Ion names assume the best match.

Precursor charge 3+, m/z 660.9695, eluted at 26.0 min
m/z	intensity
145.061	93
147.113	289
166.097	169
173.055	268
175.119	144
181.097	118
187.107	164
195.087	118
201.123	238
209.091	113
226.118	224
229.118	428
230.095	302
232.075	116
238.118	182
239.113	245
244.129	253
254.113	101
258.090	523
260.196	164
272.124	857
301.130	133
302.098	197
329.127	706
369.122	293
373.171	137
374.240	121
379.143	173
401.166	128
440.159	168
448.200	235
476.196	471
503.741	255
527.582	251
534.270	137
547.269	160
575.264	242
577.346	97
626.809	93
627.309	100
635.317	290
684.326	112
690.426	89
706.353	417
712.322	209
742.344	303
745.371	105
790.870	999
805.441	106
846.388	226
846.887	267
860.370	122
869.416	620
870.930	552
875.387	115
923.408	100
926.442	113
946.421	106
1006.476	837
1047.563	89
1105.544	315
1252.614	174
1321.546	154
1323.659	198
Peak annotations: y1 (147.113), y2 (260.196), y3 (374.240), y5 (635.317), y6 (706.353), y7 (869.416), y8 (1006.476), y8++ (503.741), y9 (1105.544), y10 (1252.614), y10++ (626.809), y11 (1323.659), y12++ (742.344), y13++ (790.870), b2 (173.055), b3 (272.124), b4 (401.166), y14-H2O++ (846.388), b3-H2O (254.113), a2 (145.061), a3 (244.129), a4 (373.171), int VE-CO (201.123), int VE (229.118), int PC[+57.0215]-CO (230.095), int C[+57.0215]A (232.075), int PC[+57.0215] (258.090), int HY (301.130), int PC[+57.0215]A (329.127), int C[+57.0215]AF (379.143), int PC[+57.0215]AF (476.196), int FVHY (547.269), int PC[+57.0215]AFV (575.264), int PC[+57.0215]AFVH (712.322), y10++ iso1 (627.309), y14-H2O++ iso1 (846.887)
Plausible peptides:
1. GDVEPC[+57.0215]AFVHYASC[+71.0371]NIK, probability 0.75
2. anything else, probability 0.25

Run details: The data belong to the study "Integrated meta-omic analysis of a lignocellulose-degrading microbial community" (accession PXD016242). The sample: organism: SEM1b microbial consortium (Ruminiclostridium thermocellum, Coprothermobacter proteolyticus, Methanothermobacter thermautotrophicus and others); material: cells from culture; medium: spruce cellulose medium; time: 13 h. Protease used: trypsin. Recorded with HCD fragmentation (instrument: Q Exactive).